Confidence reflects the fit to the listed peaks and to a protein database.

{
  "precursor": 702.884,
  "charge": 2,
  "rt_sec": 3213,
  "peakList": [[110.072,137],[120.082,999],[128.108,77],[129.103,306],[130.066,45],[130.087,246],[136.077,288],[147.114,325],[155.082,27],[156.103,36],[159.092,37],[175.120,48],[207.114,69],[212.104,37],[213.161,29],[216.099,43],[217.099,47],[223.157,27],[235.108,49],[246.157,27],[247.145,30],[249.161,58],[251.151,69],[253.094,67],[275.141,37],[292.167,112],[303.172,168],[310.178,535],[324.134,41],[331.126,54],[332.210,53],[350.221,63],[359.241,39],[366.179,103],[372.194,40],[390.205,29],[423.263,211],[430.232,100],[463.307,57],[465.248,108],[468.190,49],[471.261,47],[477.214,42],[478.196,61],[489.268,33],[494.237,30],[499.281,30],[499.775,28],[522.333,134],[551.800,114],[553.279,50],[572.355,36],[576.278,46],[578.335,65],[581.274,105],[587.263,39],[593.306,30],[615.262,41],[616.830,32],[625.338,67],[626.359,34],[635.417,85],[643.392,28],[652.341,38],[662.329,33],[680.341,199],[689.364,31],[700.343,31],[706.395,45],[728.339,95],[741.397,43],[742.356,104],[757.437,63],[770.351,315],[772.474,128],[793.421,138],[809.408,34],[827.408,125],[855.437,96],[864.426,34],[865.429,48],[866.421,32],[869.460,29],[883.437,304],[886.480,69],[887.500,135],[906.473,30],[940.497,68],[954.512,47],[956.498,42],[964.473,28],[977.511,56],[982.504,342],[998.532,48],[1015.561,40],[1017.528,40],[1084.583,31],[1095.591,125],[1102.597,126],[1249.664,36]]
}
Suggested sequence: [Acetyl]-LFSQDHLVIYK (very strong, 99%)
Molecular formula: C67H101N15O18; Calculated monoisotopic mass: 1403.7449 Da; Explained intensity: 73%; Backbone bonds with an ion: 10 of 10; Protein: ADP-ribose pyrophosphatase, mitochondrial (NUDT9, Q9BW91); Taxon: Homo sapiens; Residues the ladder does not order: none
Peak labels:
| m/z | ion |
|---|---|
| 147.114 | y1 |
| 310.178 | y2 |
| 423.263 | y3 |
| 522.333 | y4 |
| 635.417 | y5 |
| 772.474 | y6 |
| 887.500 | y7 |
| 1015.561 | y8 |
| 1102.597 | y9 |
| 551.800 | y9^2 |
| 1249.664 | y10 |
| 625.338 | y10^2 |
| 156.103 | b1 |
| 303.172 | b2 |
| 390.205 | b3 |
| 770.351 | b6 |
| 883.437 | b7 |
| 982.504 | b8 |
| 1095.591 | b9 |
| 129.103 | y1-H2O |
| 130.087 | y1-NH3 |
| 292.167 | y2-H2O |
| 998.532 | y8-NH3 |
| 499.281 | y8-H2O^2 |
| 499.775 | y8-NH3^2 |
| 1084.583 | y9-H2O |
| 372.194 | b3-H2O |
| 865.429 | b7-H2O |
| 128.108 | a1 |
| 742.356 | a6 |
| 855.437 | a7 |
| 954.512 | a8 |
| 207.114 | int. FS-CO |
| 213.161 | int. LV |
| 216.099 | int. SQ |
| 217.099 | int. FS-H2O |
| 223.157 | int. HL-CO |
| 235.108 | int. FS |
| 251.151 | int. HL |
| 253.094 | int. DH |
| 331.126 | int. SQD |
| 350.221 | int. HLV |
| 366.179 | int. DHL |
| 463.307 | int. HLVI |
| 465.248 | int. DHLV |
| 468.190 | int. SQDH |
| 478.196 | int. FSQD |
| 494.237 | int. QDHL |
| 110.072 | imm H |
| 120.082 | imm F |
| 136.077 | imm Y |

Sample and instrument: Source species: Homo sapiens. The proteins had been digested by trypsin. Frag. method: HCD.